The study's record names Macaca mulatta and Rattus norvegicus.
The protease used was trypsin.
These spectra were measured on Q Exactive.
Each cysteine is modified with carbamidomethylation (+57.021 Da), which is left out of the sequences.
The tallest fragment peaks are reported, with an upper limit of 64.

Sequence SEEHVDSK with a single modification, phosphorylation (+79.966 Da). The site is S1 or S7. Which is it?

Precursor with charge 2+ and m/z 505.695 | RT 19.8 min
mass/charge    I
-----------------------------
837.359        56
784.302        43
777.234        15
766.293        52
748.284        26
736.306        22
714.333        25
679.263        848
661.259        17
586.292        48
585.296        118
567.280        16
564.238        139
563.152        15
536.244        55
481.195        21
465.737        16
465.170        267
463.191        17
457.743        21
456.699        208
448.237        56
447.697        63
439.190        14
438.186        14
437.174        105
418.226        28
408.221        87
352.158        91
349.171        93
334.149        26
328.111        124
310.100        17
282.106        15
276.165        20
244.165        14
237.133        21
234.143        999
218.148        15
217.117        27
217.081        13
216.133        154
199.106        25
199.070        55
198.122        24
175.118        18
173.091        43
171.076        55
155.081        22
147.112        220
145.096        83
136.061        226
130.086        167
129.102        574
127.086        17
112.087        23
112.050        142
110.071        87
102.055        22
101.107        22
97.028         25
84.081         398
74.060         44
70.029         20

The site of modification is S1; the peptide is S(ph)EEHVDSK. The modification must be on S1, not on S7, to fit y2 at 234.143, y3 at 349.171 and y5 at 585.296.

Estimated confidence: 99%
Matched peaks:
147.112	y1
234.143	y2
349.171	y3
448.237	y4
585.296	y5
714.333	y6
563.152	b4
777.234	b6
129.102	y1-H2O
130.086	y1-NH3
216.133	y2-H2O
217.117	y2-NH3
567.280	y5-H2O
199.070	b2-H3PO4
328.111	b3-H3PO4
465.170	b4-H3PO4
564.238	b5-H3PO4
679.263	b6-H3PO4
766.293	b7-H3PO4
456.699	precursor-H3PO4^2
237.133	internal HV
352.158	internal HVD
439.190	internal HVDS
84.081	immonium K-NH3
101.107	immonium K
102.055	immonium E
110.071	immonium H